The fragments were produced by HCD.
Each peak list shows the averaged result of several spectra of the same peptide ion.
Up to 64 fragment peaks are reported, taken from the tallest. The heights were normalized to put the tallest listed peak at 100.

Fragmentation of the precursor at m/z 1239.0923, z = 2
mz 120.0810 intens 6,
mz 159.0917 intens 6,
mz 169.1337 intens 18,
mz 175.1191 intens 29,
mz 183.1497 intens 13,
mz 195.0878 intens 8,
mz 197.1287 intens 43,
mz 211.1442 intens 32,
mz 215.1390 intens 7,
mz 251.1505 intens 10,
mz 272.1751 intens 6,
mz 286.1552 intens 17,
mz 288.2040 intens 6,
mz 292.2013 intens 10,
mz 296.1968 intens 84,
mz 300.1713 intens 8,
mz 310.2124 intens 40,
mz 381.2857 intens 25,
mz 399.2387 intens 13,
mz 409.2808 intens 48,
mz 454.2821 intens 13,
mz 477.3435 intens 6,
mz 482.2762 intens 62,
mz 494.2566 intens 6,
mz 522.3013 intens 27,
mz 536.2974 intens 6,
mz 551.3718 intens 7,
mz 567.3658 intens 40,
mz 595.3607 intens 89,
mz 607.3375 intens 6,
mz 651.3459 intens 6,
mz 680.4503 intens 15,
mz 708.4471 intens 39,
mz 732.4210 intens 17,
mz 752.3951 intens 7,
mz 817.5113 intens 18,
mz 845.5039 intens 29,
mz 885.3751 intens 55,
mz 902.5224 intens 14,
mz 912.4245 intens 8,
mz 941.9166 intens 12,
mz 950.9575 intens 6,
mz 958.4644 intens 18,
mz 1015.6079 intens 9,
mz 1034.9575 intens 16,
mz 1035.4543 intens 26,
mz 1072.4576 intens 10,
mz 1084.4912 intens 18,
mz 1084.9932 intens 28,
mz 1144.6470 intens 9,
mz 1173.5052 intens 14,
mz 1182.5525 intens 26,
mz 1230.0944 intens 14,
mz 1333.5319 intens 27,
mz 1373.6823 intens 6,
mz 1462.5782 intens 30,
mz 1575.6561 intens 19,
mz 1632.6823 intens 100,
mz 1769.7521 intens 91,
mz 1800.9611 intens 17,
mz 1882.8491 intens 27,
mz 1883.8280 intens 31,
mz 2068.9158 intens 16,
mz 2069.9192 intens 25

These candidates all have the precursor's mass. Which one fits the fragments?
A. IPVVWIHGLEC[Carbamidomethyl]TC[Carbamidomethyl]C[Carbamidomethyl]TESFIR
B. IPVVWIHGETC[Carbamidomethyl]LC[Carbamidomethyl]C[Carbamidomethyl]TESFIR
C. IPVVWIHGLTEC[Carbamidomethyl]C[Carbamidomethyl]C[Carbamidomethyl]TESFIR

Answer: A (IPVVWIHGLEC[Carbamidomethyl]TC[Carbamidomethyl]C[Carbamidomethyl]TESFIR). How many b and y ions match? 28 for A, 24 for B and 26 for C.

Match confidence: 99%
Assigned peaks:
| m/z | ion |
|---|---|
| 175.1191 | y1 |
| 288.2040 | y2 |
| 522.3013 | y4 |
| 651.3459 | y5 |
| 752.3951 | y6 |
| 912.4245 | y7 |
| 1072.4576 | y8 |
| 1173.5052 | y9 |
| 1333.5319 | y10 |
| 1462.5782 | y11 |
| 1575.6561 | y12 |
| 1632.6823 | y13 |
| 1769.7521 | y14 |
| 885.3751 | y14²⁺ |
| 941.9166 | y15²⁺ |
| 2068.9158 | y16 |
| 1034.9575 | y16²⁺ |
| 1084.4912 | y17²⁺ |
| 1182.5525 | y19²⁺ |
| 211.1442 | b2 |
| 310.2124 | b3 |
| 409.2808 | b4 |
| 595.3607 | b5 |
| 708.4471 | b6 |
| 845.5039 | b7 |
| 902.5224 | b8 |
| 1015.6079 | b9 |
| 1144.6470 | b10 |
| 292.2013 | b3-H2O |
| 183.1497 | a2 |
| 381.2857 | a4 |
| 567.3658 | a5 |
| 680.4503 | a6 |
| 817.5113 | a7 |
| 1230.0944 | precursor-H2O²⁺ |
| 169.1337 | int PV-CO |
| 195.0878 | int HG |
| 197.1287 | int PV |
| 251.1505 | int IH |
| 272.1751 | int WI-CO |
| 286.1552 | int VW |
| 296.1968 | int PVV |
| 300.1713 | int WI |
| 399.2387 | int VWI |
| 482.2762 | int PVVW |
| 494.2566 | int WIHG |
| 536.2974 | int VWIH |
| 732.4210 | int PVVWIH |
| 120.0810 | F immonium |
| 159.0917 | W immonium |
| 1035.4543 | y16²⁺+i |
| 1084.9932 | y17²⁺+i |
| 2069.9192 | y16+i |